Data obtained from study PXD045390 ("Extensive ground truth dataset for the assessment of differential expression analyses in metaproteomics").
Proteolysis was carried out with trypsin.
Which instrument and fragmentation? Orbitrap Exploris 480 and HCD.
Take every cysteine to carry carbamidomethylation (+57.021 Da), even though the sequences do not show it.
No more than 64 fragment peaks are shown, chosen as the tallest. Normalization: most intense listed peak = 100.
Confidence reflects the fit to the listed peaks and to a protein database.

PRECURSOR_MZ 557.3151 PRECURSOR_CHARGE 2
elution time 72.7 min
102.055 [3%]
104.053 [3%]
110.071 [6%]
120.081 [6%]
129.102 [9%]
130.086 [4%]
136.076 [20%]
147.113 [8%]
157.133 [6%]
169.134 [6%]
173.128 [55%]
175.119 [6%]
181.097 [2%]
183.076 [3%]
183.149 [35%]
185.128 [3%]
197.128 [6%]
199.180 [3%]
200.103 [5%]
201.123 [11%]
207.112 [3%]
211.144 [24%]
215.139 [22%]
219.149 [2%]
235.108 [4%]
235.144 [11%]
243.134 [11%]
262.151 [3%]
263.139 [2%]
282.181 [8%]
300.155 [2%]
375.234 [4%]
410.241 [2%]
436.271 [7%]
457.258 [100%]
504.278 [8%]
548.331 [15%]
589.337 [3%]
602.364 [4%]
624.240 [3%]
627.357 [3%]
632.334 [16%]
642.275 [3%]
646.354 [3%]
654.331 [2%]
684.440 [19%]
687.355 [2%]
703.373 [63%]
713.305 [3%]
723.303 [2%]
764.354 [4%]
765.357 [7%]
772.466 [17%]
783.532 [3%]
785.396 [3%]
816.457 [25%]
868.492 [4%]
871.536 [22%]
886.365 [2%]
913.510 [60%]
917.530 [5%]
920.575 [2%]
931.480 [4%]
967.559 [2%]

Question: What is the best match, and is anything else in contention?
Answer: SIPLAQEISR
Probability: 99%

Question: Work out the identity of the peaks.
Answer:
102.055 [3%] imm. E
104.053 [3%] ?
110.071 [6%] ?
120.081 [6%] ?
129.102 [9%] ?
130.086 [4%] ?
136.076 [20%] ?
147.113 [8%] ?
157.133 [6%] int(LA-CO)
169.134 [6%] ?
173.128 [55%] a2
175.119 [6%] y1
181.097 [2%] ?
183.076 [3%] ?
183.149 [35%] int(IP-CO)
185.128 [3%] int(LA)
197.128 [6%] ?
199.180 [3%] ?
200.103 [5%] int(AQ)
201.123 [11%] b2
207.112 [3%] ?
211.144 [24%] int(IP)
215.139 [22%] int(EI-CO)
219.149 [2%] ?
235.108 [4%] ?
235.144 [11%] ?
243.134 [11%] int(EI)
262.151 [3%] y2
263.139 [2%] ?
282.181 [8%] int(PLA)
300.155 [2%] ?
375.234 [4%] y3
410.241 [2%] int(PLAQ)
436.271 [7%] ?
457.258 [100%] y8++
504.278 [8%] y4
548.331 [15%] ?
589.337 [3%] ?
602.364 [4%] ?
624.240 [3%] ?
627.357 [3%] ?
632.334 [16%] y5
642.275 [3%] ?
646.354 [3%] ?
654.331 [2%] ?
684.440 [19%] ?
687.355 [2%] ?
703.373 [63%] y6
713.305 [3%] ?
723.303 [2%] ?
764.354 [4%] ?
765.357 [7%] ?
772.466 [17%] ?
783.532 [3%] ?
785.396 [3%] ?
816.457 [25%] y7
868.492 [4%] ?
871.536 [22%] ?
886.365 [2%] ?
913.510 [60%] y8
917.530 [5%] ?
920.575 [2%] ?
931.480 [4%] ?
967.559 [2%] ?

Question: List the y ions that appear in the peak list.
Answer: y1, y2, y3, y4, y5, y6, y7 and y8.

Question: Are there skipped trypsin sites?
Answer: The peptide contains none.

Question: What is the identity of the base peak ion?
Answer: That's y8++ at m/z 457.258, in other words the last 8 residues (PLAQEISR), charge 2+.